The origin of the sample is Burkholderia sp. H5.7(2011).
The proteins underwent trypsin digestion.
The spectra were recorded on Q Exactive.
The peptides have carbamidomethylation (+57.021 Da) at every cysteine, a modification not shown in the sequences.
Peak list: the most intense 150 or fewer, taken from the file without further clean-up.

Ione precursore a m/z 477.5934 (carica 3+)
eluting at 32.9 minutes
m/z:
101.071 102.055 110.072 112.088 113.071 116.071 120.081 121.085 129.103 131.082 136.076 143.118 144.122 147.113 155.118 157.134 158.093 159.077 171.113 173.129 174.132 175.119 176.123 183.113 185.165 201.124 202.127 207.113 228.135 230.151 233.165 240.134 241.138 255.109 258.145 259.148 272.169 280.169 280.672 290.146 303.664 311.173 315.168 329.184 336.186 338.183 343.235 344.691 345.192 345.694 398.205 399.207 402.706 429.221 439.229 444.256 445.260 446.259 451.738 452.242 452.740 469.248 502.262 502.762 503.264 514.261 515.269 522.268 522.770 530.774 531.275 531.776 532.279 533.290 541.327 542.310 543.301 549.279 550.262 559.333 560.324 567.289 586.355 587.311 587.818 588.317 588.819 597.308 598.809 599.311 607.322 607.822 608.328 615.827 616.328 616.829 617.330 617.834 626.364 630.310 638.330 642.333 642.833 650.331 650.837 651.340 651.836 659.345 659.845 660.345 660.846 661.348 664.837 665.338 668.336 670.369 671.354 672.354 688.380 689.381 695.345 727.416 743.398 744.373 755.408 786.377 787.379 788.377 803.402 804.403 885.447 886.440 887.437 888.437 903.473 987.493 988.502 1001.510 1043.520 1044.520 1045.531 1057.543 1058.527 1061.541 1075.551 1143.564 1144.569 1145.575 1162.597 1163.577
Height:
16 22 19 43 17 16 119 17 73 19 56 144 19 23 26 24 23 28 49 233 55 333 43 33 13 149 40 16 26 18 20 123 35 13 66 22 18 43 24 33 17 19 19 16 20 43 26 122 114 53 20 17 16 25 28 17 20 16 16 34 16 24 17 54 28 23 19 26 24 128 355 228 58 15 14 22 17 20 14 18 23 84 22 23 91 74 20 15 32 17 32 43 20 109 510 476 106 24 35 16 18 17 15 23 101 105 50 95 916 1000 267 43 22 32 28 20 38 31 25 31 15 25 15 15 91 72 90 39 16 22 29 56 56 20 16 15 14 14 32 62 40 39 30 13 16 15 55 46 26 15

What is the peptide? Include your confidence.
ISGLGTVDEIRDR - 99%

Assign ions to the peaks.
E immonium (102.055) | R-NH3 immonium (112.088) | y1-NH3 (158.093) | a2 (173.129) | a2 isotope (174.132) | y1 (175.119) | y1 isotope (176.123) | b2-H2O (183.113) | b2 (201.124) | b2 isotope (202.127) | GLG internal (228.135) | a3 (230.151) | b3-H2O (240.134) | b3-H2O isotope (241.138) | b3 (258.145) | b3 isotope (259.148) | y4(2+) (280.169) | y4(2+) isotope (280.672) | y2 (290.146) | SGLG internal (315.168) | GLGT internal (329.184) | y5(2+) (344.691) | y3-NH3 (429.221) | y7(2+) (451.738) | y8(2+) (502.262) | DEIR internal (514.261) | y9(2+) (530.774) | y4-H2O (541.327) | y4-NH3 (542.310) | y4 (559.333) | y10(2+) (587.311) | y11(2+) (615.827) | y12-H2O(2+) (650.331) | y12(2+) (659.345) | y5-H2O (670.369) | y5-NH3 (671.354) | y5-NH3 isotope (672.354) | y5 (688.380) | b8 (743.398) | y6-NH3 (786.377) | y6 (803.402) | y7-NH3 (885.447) | y9-NH3 (1043.520)

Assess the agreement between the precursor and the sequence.
A theoretical m/z of 477.5914 puts the error at +4.1 ppm.